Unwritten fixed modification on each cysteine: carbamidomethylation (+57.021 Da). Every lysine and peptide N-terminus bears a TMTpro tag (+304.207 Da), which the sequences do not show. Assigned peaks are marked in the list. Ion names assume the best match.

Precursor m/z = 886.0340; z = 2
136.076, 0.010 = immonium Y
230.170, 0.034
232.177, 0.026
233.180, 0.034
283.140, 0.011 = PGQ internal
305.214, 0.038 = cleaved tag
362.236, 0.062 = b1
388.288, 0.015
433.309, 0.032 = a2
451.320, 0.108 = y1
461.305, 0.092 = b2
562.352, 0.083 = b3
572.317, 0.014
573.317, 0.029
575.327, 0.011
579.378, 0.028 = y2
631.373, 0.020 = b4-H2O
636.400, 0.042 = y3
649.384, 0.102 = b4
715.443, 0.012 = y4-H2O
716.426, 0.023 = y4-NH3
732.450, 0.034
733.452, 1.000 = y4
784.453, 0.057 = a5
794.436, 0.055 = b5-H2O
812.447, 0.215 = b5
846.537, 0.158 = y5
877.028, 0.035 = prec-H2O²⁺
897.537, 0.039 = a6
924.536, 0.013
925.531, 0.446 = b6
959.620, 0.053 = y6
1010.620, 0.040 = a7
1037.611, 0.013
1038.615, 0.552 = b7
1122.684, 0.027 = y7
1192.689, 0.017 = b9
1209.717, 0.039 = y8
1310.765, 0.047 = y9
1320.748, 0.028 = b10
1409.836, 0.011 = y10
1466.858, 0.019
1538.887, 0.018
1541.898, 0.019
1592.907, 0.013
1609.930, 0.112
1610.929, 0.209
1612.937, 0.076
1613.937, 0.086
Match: GVTSYLLPGQK (secure)
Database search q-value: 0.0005
Protein: Constitutive coactivator of peroxisome proliferator-activated receptor gamma (Fam120b, Q6RI63)
Residues: 300-310
Neutral mass: 1770.053 Da

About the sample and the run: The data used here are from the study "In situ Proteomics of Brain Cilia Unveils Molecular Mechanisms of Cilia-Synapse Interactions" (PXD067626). Derived from Mus musculus. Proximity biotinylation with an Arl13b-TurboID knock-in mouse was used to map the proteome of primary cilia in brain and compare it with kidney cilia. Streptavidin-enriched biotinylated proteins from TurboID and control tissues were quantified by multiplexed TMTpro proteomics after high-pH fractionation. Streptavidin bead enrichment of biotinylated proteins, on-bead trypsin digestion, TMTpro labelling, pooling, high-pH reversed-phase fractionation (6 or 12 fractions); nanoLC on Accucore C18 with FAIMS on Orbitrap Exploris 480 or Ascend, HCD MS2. Sample conditions: extract: streptavidin-enriched biotinylated proteins; fraction: fraction 10. The sample was digested using trypsin. Peptides were fragmented with HCD.